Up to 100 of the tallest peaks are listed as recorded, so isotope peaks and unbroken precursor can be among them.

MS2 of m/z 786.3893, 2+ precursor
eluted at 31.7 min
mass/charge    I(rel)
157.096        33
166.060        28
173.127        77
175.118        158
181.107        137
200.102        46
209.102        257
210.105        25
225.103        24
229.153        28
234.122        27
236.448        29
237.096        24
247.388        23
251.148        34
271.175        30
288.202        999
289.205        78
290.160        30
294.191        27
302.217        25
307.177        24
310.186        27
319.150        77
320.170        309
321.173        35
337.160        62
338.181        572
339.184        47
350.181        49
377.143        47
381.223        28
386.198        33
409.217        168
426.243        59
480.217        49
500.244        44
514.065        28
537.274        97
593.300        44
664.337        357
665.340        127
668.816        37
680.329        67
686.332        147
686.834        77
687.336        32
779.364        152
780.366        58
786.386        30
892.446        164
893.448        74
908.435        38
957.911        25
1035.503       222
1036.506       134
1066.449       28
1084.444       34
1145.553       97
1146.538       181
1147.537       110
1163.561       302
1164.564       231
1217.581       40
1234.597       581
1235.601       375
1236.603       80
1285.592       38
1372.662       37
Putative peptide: SLHAQE(me)IDFNDIR [fairly high]
Molecular formula: C68H106N20O23; Calculated mass: 1570.7740 Da; Intensity explained: 90%; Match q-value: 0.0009; Taxon: Flavobacterium johnsoniae; Order taken from the database: S1-L2, F9-D11
Assignments: 175.12 is y1, 288.20 is y2, 664.34 is y5, 779.36 is y6, 892.45 is y7, 1035.50 is y8, 1163.56 is y9, 1234.60 is y10, 686.33 is y11++, 338.18 is b3, 409.22 is b4, 537.27 is b5, 680.33 is b6, 908.44 is b8, 271.18 is y2-NH3, 386.20 is y3-NH3, 500.24 is y4-NH3, 1145.55 is y9-H2O, 1146.54 is y9-NH3, 1217.58 is y10-NH3, 320.17 is b3-H2O, 173.13 is a2, 310.19 is a3, 381.22 is a4, 786.39 is precursor++, 181.11 is internal HA-CO, 200.10 is internal AQ, 209.10 is internal HA, 251.15 is internal LH, 337.16 is internal HAQ, 377.14 is internal DFN, 480.22 is internal HAQE(me), 210.11 is internal HA 13C, 289.21 is y2 13C, 321.17 is b3-H2O 13C, 339.18 is b3 13C, 665.34 is y5 13C, 686.83 is y11++ 13C, 687.34 is y11++ 13C2, 780.37 is y6 13C, 893.45 is y7 13C, 1036.51 is y8 13C, 1147.54 is y9-NH3 13C, 1164.56 is y9 13C, 1235.60 is y10 13C, 1236.60 is y10 13C2

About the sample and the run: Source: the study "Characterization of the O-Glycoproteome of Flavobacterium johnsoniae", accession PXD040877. This sample is of Flavobacterium johnsoniae UW101 origin. Sample conditions: strain: UW101; material: soluble fraction; extract: SDS-PAGE gel bands, trypsin digest. Enzymatic digestion was performed using trypsin. The measurements were made on Orbitrap Fusion Lumos.